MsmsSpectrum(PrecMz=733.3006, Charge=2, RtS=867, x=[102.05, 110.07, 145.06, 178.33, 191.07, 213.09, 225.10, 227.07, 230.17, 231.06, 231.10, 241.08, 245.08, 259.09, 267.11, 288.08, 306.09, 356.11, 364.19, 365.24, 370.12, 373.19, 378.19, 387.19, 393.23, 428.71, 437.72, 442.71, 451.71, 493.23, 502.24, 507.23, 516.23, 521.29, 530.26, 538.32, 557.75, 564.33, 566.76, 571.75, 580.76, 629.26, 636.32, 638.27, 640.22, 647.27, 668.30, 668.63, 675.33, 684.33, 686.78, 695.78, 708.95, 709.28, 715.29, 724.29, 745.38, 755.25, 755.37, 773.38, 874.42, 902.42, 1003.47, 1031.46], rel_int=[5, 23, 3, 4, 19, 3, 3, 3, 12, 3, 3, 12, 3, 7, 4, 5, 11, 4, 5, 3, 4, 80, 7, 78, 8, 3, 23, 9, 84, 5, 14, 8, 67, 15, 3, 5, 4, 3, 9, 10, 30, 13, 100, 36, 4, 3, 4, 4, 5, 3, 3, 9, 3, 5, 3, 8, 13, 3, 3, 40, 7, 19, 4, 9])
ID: (+229.16)-YQDHEEEDDG
Reliability: 0.99
Modifications: a TMT 6/10/11-plex tag on the N-terminus
Monoisotopic mass: 1464.5844 Da
Mass error: +1.5 ppm
Matched intensity: 67%
Cleavages seen: 9 of 9
Protein match: Histidine rich calcium binding protein (Hrc, G5E8J6)
Position in protein: 238-247
Stretches of unproven order: none
Assignments: 191.07 = y2; 306.09 = y3; 393.23 = b1; 521.29 = b2; 636.32 = b3; 773.38 = b4; 902.42 = b5; 451.71 = b5(2+); 1031.46 = b6; 516.23 = b6(2+); 580.76 = b7(2+); 638.27 = b8(2+); 695.78 = b9(2+); 288.08 = y3-18; 755.37 = b4-18; 442.71 = b5-18(2+); 507.23 = b6-18(2+); 571.75 = b7-18(2+); 629.26 = b8-18(2+); 686.78 = b9-18(2+); 365.24 = a1; 745.38 = a4; 874.42 = a5; 1003.47 = a6; 724.29 = parent-18(2+); 227.07 = int. ED-18; 231.06 = int. DD; 231.10 = int. EE-28; 241.08 = int. EE-18; 245.08 = int. ED; 259.09 = int. EE; 267.11 = int. HE; 102.05 = immonium E; 110.07 = immonium H; 230.17 = cleaved tag

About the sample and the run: Species: Mus musculus. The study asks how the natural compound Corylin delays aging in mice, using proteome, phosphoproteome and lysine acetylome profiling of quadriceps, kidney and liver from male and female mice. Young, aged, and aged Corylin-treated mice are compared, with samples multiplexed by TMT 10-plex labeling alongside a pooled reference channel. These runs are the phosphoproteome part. Conditions of this sample: strain: C57BL/6J; material: quadriceps muscle; extract: TiO2 phosphopeptide enrichment (acetyl-lysine flow-through); sex: male; mixed groups: young, aged, aged + Corylin, pooled reference. Protease for the digest: trypsin. Acquired on Orbitrap Fusion Lumos.